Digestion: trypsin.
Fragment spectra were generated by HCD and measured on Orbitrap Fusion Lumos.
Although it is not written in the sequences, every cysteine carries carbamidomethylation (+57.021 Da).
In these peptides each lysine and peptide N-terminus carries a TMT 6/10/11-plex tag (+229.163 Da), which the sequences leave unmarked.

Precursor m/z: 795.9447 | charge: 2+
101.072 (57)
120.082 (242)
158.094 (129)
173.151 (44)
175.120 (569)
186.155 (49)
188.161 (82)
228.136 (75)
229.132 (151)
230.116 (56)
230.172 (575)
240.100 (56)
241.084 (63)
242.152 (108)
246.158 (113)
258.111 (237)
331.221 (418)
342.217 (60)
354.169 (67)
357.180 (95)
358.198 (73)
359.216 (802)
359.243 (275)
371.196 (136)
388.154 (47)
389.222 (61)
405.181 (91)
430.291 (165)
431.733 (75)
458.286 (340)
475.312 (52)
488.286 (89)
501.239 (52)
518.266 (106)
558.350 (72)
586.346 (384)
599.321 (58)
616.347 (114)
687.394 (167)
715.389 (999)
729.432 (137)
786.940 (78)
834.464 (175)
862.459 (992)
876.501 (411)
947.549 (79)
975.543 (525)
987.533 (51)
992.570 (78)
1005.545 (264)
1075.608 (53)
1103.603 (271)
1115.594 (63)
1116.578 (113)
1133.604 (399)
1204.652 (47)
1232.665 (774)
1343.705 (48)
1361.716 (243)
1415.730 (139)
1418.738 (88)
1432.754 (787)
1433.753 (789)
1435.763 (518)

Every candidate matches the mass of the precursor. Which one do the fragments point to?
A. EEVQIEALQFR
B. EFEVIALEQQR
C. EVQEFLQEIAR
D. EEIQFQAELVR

Option C, EVQEFLQEIAR. Counting the matched b and y ions gives 6 for A, 3 for B, 17 for C and 4 for D.

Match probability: 99%
Peak annotations:
| m/z | ion |
|---|---|
| 101.072 | Q immonium |
| 120.082 | F immonium |
| 158.094 | y1-NH3 |
| 175.120 | y1 |
| 228.136 | int(VQ) |
| 229.132 | y2-NH3 |
| 230.116 | int(QE-CO) |
| 230.172 | tag ion |
| 240.100 | int(QE-H2O) |
| 242.152 | int(LQ) |
| 246.158 | y2 |
| 258.111 | int(QE) |
| 331.221 | a1 |
| 342.217 | y3-NH3 |
| 357.180 | int(VQE) |
| 359.216 | b1 |
| 359.243 | y3 |
| 371.196 | int(LQE) |
| 389.222 | int(FLQ) |
| 405.181 | int(QEF) |
| 430.291 | a2 |
| 458.286 | b2 |
| 488.286 | y4 |
| 518.266 | int(QEFL) |
| 558.350 | a3 |
| 586.346 | b3 |
| 599.321 | y5-NH3 |
| 616.347 | y5 |
| 687.394 | a4 |
| 715.389 | b4 |
| 729.432 | y6 |
| 786.940 | precursor-H2O++ |
| 834.464 | a5 |
| 862.459 | b5 |
| 876.501 | y7 |
| 947.549 | a6 |
| 975.543 | b6 |
| 987.533 | y8-H2O |
| 1005.545 | y8 |
| 1075.608 | a7 |
| 1103.603 | b7 |
| 1115.594 | y9-H2O |
| 1116.578 | y9-NH3 |
| 1133.604 | y9 |
| 1232.665 | y10 |